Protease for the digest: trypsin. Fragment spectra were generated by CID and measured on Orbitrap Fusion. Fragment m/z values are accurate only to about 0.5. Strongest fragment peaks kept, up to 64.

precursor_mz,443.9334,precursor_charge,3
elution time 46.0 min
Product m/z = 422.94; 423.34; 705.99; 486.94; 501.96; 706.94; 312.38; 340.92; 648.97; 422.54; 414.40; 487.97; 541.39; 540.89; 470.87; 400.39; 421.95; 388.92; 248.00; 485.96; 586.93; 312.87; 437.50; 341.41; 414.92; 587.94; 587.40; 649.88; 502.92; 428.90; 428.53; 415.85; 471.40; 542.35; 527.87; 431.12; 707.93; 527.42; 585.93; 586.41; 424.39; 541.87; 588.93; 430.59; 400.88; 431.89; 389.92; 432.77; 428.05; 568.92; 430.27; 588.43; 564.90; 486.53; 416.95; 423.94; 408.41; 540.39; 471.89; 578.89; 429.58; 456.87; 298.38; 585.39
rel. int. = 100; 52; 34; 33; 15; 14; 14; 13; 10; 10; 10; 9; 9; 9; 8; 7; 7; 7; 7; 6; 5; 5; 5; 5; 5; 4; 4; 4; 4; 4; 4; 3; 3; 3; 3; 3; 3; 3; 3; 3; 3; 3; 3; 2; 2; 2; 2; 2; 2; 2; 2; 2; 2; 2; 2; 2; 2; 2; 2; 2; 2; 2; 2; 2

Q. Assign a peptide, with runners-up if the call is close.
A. [TMT6plex]-SVAHGFLITR
Confidence in the match: highly likely, 95%
Competing matches: nothing close

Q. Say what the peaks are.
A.
| m/z | ion |
|---|---|
| 388.92 | y3 |
| 501.96 | y4 |
| 648.97 | y5 |
| 705.99 | y6 |
| 422.54 | y7++ |
| 486.94 | b3 |
| 312.38 | b4++ |
| 340.92 | b5++ |
| 414.40 | b6++ |
| 389.92 | y3 iso1 |
| 487.97 | b3 iso1 |
| 502.92 | y4 iso1 |
| 649.88 | y5 iso1 |
| 706.94 | y6 iso1 |

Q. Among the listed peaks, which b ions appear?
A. b3, b4, b5 and b6.

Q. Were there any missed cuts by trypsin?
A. No, none.

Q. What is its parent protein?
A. Collagen alpha-5(IV) chain (COL4A5, P29400), residues 1457 to 1466.

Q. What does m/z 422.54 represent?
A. m/z 422.54 is y7++: the last 7 residues (HGFLITR), charge 2+.